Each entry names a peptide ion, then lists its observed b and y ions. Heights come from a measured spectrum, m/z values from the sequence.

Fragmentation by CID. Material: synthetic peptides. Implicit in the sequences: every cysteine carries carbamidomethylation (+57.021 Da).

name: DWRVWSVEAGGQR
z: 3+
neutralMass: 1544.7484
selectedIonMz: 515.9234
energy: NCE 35
MZ: [175.119, 229.611, 244.632, 302.114, 303.178, 309.154, 358.688, 360.199, 372.185, 402.204, 415.701, 417.220, 458.215, 465.235, 488.258, 495.244, 529.756, 544.778, 557.283, 565.275, 593.786, 617.300, 622.296, 686.326, 716.369, 743.362, 803.401, 830.394, 929.463, 1058.505]
I: [2, 4, 5, 2, 3, 8, 12, 23, 8, 8, 6, 91, 4, 31, 57, 6, 26, 2, 8, 100, 15, 39, 7, 3, 3, 11, 9, 8, 10, 3]
ion: ["y1", "b3++", "y5++", "b2", "y2", "y6++", "y7++", "y3", "b5++", "y8++", "b6++", "y4", "b3", "b7++", "y5", "y9++", "b8++", "y10++", "b4", "b9++", "b10++", "y6", "b11++", "b12++", "y7", "b5", "y8", "b6", "b7", "b8"]

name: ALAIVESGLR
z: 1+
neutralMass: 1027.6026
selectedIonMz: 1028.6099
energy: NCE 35
MZ: [345.224, 369.250, 432.257, 468.318, 561.299, 597.361, 660.367, 684.393, 741.414, 773.452, 844.489, 854.498, 957.573]
I: [5, 18, 100, 18, 7, 12, 13, 6, 26, 13, 27, 15, 4]
ion: ["y3", "b4", "y4", "b5", "y5", "b6", "y6", "b7", "b8", "y7", "y8", "b9", "y9"]

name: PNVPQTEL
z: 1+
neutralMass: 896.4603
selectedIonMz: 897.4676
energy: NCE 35
MZ: [311.171, 362.192, 536.283, 587.304, 637.330, 686.372, 766.373]
I: [2, 1, 5, 100, 8, 13, 40]
ion: ["b3", "y3", "b5", "y5", "b6", "y6", "b7"]

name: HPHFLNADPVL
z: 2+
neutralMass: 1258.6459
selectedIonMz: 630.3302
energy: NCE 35
MZ: [231.170, 235.119, 328.223, 443.250, 466.722, 513.274, 514.287, 515.249, 519.246, 561.801, 564.783, 741.414, 746.373, 817.410, 888.483, 932.437, 1025.542, 1029.490, 1128.558]
I: [2, 7, 19, 4, 13, 3, 3, 61, 2, 8, 100, 3, 5, 6, 2, 45, 12, 1, 2]
ion: ["y2", "b2", "y3", "y4", "b8++", "y9++", "y5", "b9++", "b4", "y10++", "b10++", "y7", "b6", "b7", "y8", "b8", "y9", "b9", "b10"]

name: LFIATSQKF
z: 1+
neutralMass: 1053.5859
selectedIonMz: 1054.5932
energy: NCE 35
MZ: [294.181, 374.244, 422.240, 445.281, 509.272, 546.329, 610.320, 633.361, 681.357, 761.419, 794.441, 889.514, 941.509]
I: [4, 17, 15, 36, 67, 51, 82, 27, 100, 74, 78, 67, 13]
ion: ["y2", "b3", "y3", "b4", "y4", "b5", "y5", "b6", "y6", "b7", "y7", "b8", "y8"]

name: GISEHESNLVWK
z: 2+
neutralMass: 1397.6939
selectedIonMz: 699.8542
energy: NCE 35
MZ: [258.145, 333.192, 387.187, 427.686, 432.261, 506.764, 524.246, 533.762, 545.345, 571.285, 614.801, 626.801, 653.289, 659.388, 671.344, 740.321, 746.420, 854.364, 875.462, 967.448, 1012.521, 1066.516, 1141.564, 1228.596, 1252.596]
I: [4, 43, 2, 1, 13, 42, 16, 2, 5, 13, 85, 7, 21, 8, 9, 5, 33, 8, 42, 28, 39, 100, 7, 8, 26]
ion: ["b3", "y2", "b4", "b8++", "y3", "y8++", "b5", "b10++", "y4", "y9++", "y10++", "b11++", "b6", "y5", "y11++", "b7", "y6", "b8", "y7", "b9", "y8", "b10", "y9", "y10", "b11"]